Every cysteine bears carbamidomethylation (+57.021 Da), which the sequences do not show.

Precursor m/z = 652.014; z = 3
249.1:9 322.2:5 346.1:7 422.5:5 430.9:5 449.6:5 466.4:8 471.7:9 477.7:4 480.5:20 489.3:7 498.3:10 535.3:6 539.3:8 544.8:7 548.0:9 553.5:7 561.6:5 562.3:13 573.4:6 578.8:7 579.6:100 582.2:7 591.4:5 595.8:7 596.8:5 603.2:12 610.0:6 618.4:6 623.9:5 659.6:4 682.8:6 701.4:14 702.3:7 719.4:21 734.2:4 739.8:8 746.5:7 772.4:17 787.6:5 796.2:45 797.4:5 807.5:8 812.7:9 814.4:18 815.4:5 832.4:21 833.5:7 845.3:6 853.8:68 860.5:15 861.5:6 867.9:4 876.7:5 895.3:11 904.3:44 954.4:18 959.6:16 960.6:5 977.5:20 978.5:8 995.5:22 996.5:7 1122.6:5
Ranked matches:
  ALKANFTNVYIKNLDTE (99%)
Modifications: none; Elemental formula: C88H140N22O28; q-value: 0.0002; Source protein: Polyadenylate-binding protein, cytoplasmic and nuclear (pab1, P31209); Species: Schizosaccharomyces pombe; Residues the ladder does not order: A1-N5, F6-T7, K12-N13
Fragment ions: y2 (249.1) | y6 (719.4) | y7 (832.4) | y8 (995.5) | y9²⁺ (548.0) | b5 (498.3) | b7 (746.5) | b8 (860.5) | b8²⁺ (430.9) | b9 (959.6) | b9²⁺ (480.5) | b10 (1122.6) | b10²⁺ (562.3) | b11²⁺ (618.4) | b13²⁺ (739.8) | b14²⁺ (796.2) | b15²⁺ (853.8) | b16²⁺ (904.3) | b16³⁺ (603.2) | y3-H2O (346.1) | y5-H2O (573.4) | y6-H2O (701.4) | y7-H2O (814.4) | y8-H2O (977.5) | y9-NH3²⁺ or y9-H2O²⁺ (539.3) | y7-H2O isotope (815.4) | y7 isotope (833.5) | b8 isotope (861.5) | b9 isotope (960.6) | y8-H2O isotope (978.5) | y8 isotope (996.5)

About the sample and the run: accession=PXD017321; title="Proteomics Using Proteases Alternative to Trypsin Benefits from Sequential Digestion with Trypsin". Sample: Schizosaccharomyces pombe OY26. Instrument used: LTQ Orbitrap Elite. Fragmentation used: CID. Low-resolution MS/MS; allow 0.5 m/z on fragment masses.